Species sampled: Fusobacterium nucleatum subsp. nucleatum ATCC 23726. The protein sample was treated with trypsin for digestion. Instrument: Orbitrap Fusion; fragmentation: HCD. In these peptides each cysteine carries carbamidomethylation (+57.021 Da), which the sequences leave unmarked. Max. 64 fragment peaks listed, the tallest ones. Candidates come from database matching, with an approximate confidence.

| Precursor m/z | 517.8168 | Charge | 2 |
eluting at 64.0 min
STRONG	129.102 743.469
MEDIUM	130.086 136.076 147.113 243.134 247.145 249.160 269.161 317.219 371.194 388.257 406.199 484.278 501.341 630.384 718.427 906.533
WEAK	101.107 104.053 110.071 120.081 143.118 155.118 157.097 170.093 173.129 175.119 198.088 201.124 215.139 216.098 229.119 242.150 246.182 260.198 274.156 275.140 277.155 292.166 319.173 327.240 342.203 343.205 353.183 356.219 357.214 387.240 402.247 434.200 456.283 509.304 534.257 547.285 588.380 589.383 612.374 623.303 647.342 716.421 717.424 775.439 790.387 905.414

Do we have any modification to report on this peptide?
Negative.

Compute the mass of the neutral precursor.
1033.619 Da, i.e. (m/z − 1.00728) × 2.

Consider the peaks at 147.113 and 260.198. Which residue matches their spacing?
Gap 113.085: leucine or isoleucine (L/I), residue mass 113.084.

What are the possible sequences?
{"KYIEIAGIK": "very strong, 99%"}

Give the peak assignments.
147.113: y1, 260.198: y2, 317.219: y3, 388.257: y4, 501.341: y5, 630.384: y6, 743.469: y7, 906.533: y8, 292.166: b2, 775.439: b7, 129.102: y1-H2O, 130.086: y1-NH3, 612.374: y6-H2O, 274.156: b2-H2O, 275.140: b2-NH3, 387.240: b3-H2O, 101.107: a1, 509.304: prec-NH3^2, 215.139: int. IE-CO, 242.150: int. IAG, 243.134: int. IE, 249.160: int. YI-CO, 277.155: int. YI, 356.219: int. IEI, 371.194: int. EIAG, 406.199: int. YIE, 136.076: immonium Y
Further peaks fit a co-eluting peptide: MDGWIDSGR [z=2] - 175.119: y1, 319.173: y3, 434.200: y4, 547.285: y5, 790.387: y7, 905.414: y8